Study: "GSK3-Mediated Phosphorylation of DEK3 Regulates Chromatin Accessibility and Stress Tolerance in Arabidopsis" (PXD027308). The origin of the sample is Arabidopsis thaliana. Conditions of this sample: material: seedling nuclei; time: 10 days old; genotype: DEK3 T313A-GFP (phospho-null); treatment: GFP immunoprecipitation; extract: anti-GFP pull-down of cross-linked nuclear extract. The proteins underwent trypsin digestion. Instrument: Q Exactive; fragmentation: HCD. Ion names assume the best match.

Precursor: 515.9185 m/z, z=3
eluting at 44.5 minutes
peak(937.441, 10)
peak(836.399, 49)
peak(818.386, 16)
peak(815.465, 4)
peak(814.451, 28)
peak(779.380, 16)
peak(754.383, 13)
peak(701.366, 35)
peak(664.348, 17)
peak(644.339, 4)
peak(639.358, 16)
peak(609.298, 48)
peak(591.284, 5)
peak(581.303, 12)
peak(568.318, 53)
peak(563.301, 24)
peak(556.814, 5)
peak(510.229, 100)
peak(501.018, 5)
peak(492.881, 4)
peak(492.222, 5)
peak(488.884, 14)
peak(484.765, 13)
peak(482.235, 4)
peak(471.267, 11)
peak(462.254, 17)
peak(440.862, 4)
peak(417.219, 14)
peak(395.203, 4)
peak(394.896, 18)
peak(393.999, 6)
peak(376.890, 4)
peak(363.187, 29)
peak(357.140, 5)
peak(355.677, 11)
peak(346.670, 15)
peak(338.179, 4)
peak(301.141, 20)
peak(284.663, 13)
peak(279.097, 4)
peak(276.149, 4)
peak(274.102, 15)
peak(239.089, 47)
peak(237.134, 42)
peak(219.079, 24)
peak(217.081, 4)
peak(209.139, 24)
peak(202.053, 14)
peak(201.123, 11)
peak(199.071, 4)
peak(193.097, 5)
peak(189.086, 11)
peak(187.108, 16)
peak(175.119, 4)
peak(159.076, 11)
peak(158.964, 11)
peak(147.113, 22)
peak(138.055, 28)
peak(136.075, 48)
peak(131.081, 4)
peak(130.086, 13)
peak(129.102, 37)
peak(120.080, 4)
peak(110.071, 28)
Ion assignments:
y1	147.113
y3	363.187
y4	462.254
y5	563.301
y6	664.348
y7	779.380
y8	836.399
y9	937.441
b2	237.134
b3	338.179
b4	395.203
b5	510.229
b6	609.298
b7^2	355.677
b10^2	492.222
y1-H2O	129.102
y1-NH3	130.086
y8-H2O	818.386
b6-H2O	591.284
b7-H2O^2	346.670
a2	209.139
a5	482.235
a6	581.303
TG-CO internal	131.081
TG internal	159.076
VS internal	187.108
DT-CO internal	189.086
DT-H2O internal	199.071
VT internal	201.123
DT internal	217.081
TGD internal	274.102
immonium H	110.071
Leading candidate: HVTGDVTGDTTVSEK [99%]
Modifications: none
Elemental formula: C63H104N18O27
Precursor error: +1.2 ppm
Cleavages seen: 12 of 14
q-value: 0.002
Cleavage: one end was not made by the enzyme